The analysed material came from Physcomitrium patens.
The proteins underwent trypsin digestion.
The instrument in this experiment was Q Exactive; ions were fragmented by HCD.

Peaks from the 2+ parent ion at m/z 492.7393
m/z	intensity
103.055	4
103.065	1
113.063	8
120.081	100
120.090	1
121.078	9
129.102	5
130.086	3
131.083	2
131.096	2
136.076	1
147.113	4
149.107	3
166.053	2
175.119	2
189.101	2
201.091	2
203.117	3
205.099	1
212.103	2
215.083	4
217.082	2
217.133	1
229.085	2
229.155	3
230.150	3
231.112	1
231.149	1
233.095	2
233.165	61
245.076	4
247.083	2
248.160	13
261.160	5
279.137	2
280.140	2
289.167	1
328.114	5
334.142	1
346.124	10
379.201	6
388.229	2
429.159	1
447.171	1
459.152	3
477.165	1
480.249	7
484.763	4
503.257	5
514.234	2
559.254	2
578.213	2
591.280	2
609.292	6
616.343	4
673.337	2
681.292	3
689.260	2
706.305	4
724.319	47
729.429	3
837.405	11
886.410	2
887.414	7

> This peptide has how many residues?
Its length is 8 residues.

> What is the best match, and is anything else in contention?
{"FIDETMTK": "99%"}

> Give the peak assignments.
immonium F (120.081), y1-H2O (129.102), y1-NH3 (130.086), y1 (147.113), internal-TM-CO (205.099), internal-TM-H2O (215.083), internal-DE-CO (217.082), y2-H2O (230.150), internal-TM (233.095), a2 (233.165), internal-DE (245.076), y2 (248.160), b2 (261.160), internal-DET-H2O (328.114), internal-TMT (334.142), internal-DET (346.124), y3 (379.201), internal-DETM (477.165), y4 (480.249), y5-H2O (591.280), y5 (609.292), y6-H2O (706.305), y6 (724.319), y7 (837.405)

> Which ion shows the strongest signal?
The peak at m/z 120.081 belongs to immonium F, i.e. the immonium ion of phenylalanine.